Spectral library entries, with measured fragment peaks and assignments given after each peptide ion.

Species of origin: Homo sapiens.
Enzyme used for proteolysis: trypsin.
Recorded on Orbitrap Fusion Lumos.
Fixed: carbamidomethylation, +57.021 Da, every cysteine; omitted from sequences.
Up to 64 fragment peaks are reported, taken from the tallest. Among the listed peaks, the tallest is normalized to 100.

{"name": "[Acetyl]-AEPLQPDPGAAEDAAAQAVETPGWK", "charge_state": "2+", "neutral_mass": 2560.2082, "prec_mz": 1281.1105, "peaks": [[169.369, 8], [178.192, 27], [183.149, 22, "int. PL-CO"], [210.032, 8], [211.144, 24, "int. PL"], [228.171, 14], [233.122, 7], [242.151, 11, "int. LQ"], [339.202, 100, "int. PLQ"], [340.152, 20, "b3+"], [354.084, 9], [453.234, 13, "b4+"], [487.266, 65, "y4+"], [551.280, 12, "int. PLQPD"], [551.607, 9], [588.314, 23, "y5+"], [683.304, 9], [717.351, 19, "y6+"], [816.422, 12, "y7+"], [884.916, 18, "y18++"], [885.948, 10], [887.464, 14, "y8+"], [895.382, 9], [991.473, 10], [1015.509, 15, "y9+"], [1086.573, 12, "y10+"], [1147.485, 11], [1158.596, 11], [1228.636, 14, "y12+"], [1267.130, 10], [1314.062, 10], [1768.848, 30, "y18+"], [1770.884, 11], [1980.929, 41, "y20+"]]}
Estimated confidence: 0.99